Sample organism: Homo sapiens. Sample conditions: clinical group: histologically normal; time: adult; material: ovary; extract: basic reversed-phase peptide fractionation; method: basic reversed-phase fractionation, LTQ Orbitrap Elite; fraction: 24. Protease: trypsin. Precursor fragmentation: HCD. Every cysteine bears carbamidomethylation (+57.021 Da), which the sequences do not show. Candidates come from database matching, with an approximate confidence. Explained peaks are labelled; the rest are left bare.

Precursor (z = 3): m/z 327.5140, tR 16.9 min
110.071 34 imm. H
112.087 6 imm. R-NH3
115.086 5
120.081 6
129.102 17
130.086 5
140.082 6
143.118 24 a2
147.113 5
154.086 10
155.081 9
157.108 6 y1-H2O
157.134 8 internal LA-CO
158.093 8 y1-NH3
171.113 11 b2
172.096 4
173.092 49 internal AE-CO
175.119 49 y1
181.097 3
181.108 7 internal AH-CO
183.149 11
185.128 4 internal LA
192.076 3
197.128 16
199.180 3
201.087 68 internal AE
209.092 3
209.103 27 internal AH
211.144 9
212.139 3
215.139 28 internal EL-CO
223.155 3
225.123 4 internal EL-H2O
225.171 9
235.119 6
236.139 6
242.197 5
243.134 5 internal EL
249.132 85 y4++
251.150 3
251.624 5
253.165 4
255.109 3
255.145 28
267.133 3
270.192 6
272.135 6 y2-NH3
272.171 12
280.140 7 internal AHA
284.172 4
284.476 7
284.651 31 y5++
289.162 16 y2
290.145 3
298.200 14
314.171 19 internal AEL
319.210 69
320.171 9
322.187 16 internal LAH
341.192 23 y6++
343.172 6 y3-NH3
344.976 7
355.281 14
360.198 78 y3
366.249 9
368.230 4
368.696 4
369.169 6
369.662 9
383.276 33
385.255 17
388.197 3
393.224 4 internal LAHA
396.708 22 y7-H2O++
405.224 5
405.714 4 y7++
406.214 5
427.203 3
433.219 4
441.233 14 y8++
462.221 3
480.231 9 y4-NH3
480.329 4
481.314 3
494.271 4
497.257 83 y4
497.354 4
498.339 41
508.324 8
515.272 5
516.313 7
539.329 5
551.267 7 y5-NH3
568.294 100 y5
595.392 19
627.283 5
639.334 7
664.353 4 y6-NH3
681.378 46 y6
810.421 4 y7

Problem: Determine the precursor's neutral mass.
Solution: Applying (m/z − 1.00728) × 3 yields 979.520 Da.

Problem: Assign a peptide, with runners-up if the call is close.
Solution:
#1 VAELAHANR, probability 0.99

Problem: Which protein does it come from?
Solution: Coiled-coil domain-containing protein 102A (CCDC102A, Q96A19), residues 436 to 444.

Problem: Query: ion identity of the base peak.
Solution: Ion: y5. m/z: 568.294. Corresponds to the last 5 residues (AHANR), charge 1+.

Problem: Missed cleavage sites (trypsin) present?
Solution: None were missed.